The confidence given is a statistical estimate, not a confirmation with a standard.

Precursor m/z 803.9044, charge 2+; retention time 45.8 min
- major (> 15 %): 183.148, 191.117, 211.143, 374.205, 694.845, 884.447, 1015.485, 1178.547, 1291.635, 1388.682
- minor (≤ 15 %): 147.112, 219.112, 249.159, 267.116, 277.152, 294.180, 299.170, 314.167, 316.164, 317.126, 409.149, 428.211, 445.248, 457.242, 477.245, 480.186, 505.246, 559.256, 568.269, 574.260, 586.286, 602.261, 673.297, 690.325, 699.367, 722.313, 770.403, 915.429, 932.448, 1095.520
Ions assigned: 147.112 (y1 +K); 294.180 (y2 +F); 457.242 (y3 +Y); 586.286 (y4 +E); 699.367 (y5 +L); 770.403 (y6 +A); 884.447 (y7 +N); 1015.485 (y8 +M); 1178.547 (y9 +Y); 1291.635 (y10 +L); 1388.682 (y11 +P); 694.845 (y11^2); 219.112 (b2 +AF); 316.164 (b3 +P); 277.152 (y2-17); 568.269 (y4-18); 191.117 (a2); 183.148 (int(PL-28)); 211.143 (int(PL)); 299.170 (int(NAL)); 314.167 (int(ALE)); 317.126 (int(MNA)); 374.205 (int(PLY)); 409.149 (int(YMN)); 428.211 (int(NALE)); 480.186 (int(YMNA)); 505.246 (int(PLYM)); 690.325 (int(PLYMNA))
Peptide candidates:
  AFPLYMNALEYFK	99%
Theoretical neutral mass: 1605.7901 Da
Precursor mass error: +2.6 ppm
Cleavages seen: 11 of 12
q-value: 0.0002
From protein: Protein SUPPRESSOR OF K(+) TRANSPORT GROWTH DEFECT 1 (SKD1, Q9ZNT0)
Location: 28-40
Taxon: Arabidopsis thaliana
Measured neutral mass: 1605.794 Da
Order taken from the database: A1-F2

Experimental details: The sample was prepared from Arabidopsis thaliana. Proteolytic enzyme: trypsin.